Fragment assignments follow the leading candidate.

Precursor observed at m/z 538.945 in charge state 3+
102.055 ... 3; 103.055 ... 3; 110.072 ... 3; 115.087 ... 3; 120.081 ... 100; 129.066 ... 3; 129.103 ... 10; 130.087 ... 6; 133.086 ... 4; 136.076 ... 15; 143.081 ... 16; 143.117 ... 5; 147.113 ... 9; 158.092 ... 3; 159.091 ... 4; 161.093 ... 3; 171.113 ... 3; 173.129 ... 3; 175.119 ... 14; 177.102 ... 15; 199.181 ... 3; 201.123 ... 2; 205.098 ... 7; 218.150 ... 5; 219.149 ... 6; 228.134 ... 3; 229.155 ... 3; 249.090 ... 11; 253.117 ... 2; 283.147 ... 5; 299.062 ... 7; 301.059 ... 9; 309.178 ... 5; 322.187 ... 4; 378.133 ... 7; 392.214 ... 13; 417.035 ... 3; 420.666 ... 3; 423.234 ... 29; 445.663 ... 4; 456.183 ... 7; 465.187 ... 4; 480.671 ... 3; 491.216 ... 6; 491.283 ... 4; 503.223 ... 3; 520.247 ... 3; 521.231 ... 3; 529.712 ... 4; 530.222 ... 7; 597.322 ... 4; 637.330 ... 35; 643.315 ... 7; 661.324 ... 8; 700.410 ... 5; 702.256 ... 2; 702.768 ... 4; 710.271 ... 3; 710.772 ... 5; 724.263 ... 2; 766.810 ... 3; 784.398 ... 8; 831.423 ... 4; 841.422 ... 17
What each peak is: [(175.119, "y1"), (322.187, "y2"), (423.234, "y3"), (637.330, "y5"), (784.398, "y6"), (841.422, "y7"), (249.090, "b2"), (378.133, "b3"), (491.216, "b4"), (661.324, "b6"), (831.423, "b8"), (158.092, "y1-NH3"), (520.247, "y4-H2O"), (521.231, "y4-NH3"), (597.322, "b6-CH4SO"), (643.315, "b6-H2O"), (143.117, "LG-CO internal"), (171.113, "LG internal"), (177.102, "GF-CO internal"), (205.098, "GF internal"), (228.134, "GLG internal"), (102.055, "imm. E"), (120.081, "imm. F")]
Best hit: M[+15.9949]TELLGLGFVDTFR
Probability correct: 99%
Monoisotopic mass: 1613.8123 Da | Share of listed intensity explained: 59% | Bond coverage: 10 of 13 | Protein's organism: Drosophila melanogaster | Measured neutral mass: 1613.813 Da | Order taken from the database: M1-T2, L5-G6, V10-D11

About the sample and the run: In terms of species, the sample is from Drosophila melanogaster. Enzyme used for proteolysis: trypsin. Mass spectrometer Q Exactive, fragmentation HCD.